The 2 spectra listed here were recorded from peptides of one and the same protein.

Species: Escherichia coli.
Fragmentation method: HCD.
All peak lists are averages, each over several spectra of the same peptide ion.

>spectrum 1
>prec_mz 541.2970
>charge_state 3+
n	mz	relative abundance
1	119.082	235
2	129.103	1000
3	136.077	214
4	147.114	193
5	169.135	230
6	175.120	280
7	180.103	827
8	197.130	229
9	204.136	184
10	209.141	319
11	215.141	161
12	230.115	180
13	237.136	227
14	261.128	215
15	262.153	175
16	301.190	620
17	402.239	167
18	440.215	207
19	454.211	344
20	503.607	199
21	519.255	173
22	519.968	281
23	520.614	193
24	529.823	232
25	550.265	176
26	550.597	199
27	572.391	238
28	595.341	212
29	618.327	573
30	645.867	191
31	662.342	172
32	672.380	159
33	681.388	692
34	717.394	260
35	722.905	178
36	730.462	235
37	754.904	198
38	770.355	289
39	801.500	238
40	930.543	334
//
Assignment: LM[Oxidation]ATMKEASAGKLVR
Match probability: 99%
Could also be: none in contention
Fragment annotation:
175.12,y1
197.13,b2-CH4SO
230.12,int(ASA)
261.13,b2
503.61,y14³⁺
519.97,precursor-CH4SO³⁺
529.82,y10²⁺
572.39,y5
595.34,y11²⁺
645.87,y12²⁺
672.38,y13-H2O²⁺
681.39,y13²⁺
722.91,y14-CH4SO²⁺
730.46,y7
754.90,y14²⁺
801.50,y8
930.54,y9

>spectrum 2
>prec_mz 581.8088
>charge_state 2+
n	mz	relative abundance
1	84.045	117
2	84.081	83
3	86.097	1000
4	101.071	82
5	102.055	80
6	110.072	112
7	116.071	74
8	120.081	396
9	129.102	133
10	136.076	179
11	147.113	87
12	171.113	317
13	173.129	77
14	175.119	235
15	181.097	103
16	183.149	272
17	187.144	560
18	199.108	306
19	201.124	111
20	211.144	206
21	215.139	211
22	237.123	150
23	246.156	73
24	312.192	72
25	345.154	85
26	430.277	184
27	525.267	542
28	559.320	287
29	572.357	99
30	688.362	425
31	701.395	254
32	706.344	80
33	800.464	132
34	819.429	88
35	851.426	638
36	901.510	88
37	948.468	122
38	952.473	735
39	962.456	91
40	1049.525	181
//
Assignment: LPTYEEAIAR
Match probability: 99%
Could also be: none in contention
Fragment annotation:
84.05,E-H2O immonium
86.10,L/I immonium
102.06,E immonium
136.08,Y immonium
171.11,int(PT-CO)
175.12,y1
181.10,int(PT-H2O)
183.15,a2
199.11,int(PT)
211.14,b2
246.16,y2
312.19,b3
430.28,y4
525.27,y9²⁺
559.32,y5
688.36,y6
851.43,y7
952.47,y8
1049.53,y9

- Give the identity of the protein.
  Large ribosomal subunit protein uL10 (rplJ, P0A7J3).

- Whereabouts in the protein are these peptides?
  LPTYEEAIAR (129-138), LMATMKEASAGKLVR (139-153).

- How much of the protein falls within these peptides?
  In residues: 25 of 165, or 15%.